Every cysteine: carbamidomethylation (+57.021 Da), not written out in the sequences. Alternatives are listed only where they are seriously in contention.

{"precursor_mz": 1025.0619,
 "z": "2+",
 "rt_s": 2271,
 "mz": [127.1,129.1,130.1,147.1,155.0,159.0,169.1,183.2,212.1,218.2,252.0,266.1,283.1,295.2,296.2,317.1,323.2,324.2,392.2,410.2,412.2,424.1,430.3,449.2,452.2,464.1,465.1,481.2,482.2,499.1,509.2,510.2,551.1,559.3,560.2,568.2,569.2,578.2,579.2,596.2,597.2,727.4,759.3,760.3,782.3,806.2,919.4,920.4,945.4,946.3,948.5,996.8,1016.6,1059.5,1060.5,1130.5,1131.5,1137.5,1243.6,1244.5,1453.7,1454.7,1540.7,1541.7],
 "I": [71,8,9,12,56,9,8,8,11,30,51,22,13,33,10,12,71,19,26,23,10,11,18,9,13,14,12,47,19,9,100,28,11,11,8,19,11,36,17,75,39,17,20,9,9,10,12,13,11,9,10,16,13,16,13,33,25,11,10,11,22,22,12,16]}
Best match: GPPAWSPLIANWSLELVAK, probability 0.99
PTMs: none
Chemical formula: C98H149N23O25
Calculated monoisotopic mass: 2048.1095 Da
Precursor error: -0.1 ppm
Cleavages seen: 15 of 18
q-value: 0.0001
Source protein: Integrator complex subunit 5 (omd, Q9VFS6)
Protein positions: 114-132
Neutral mass: 2048.109 Da
Peaks accounted for:
- 127.1: a2
- 130.1: y1-NH3
- 147.1: y1
- 155.0: b2
- 159.0: imm(W)
- 218.2: y2
- 252.0: b3
- 295.2: a4
- 317.1: y3
- 323.2: b4
- 412.2: y4-H2O
- 430.3: y4
- 481.2: a5
- 509.2: b5
- 510.2: b5 M+1
- 559.3: y5
- 568.2: a6
- 578.2: b6-H2O
- 579.2: b6-H2O M+1
- 596.2: b6
- 597.2: b6 M+1
- 727.4: y13++
- 759.3: y7
- 760.3: y7 M+1
- 806.2: b8
- 919.4: b9
- 945.4: y8
- 946.3: y8 M+1
- 948.5: y17++
- 1059.5: y9
- 1060.5: y9 M+1
- 1130.5: y10
- 1131.5: y10 M+1
- 1243.6: y11
- 1453.7: y13
- 1454.7: y13 M+1
- 1540.7: y14

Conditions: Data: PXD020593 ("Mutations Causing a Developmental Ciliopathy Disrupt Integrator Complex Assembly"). The study's record names Drosophila melanogaster and Homo sapiens. The sample: strain: S2. The proteins underwent trypsin digestion. Spectra were acquired on Orbitrap Fusion. Expect fragment mass errors of up to 0.5 m/z.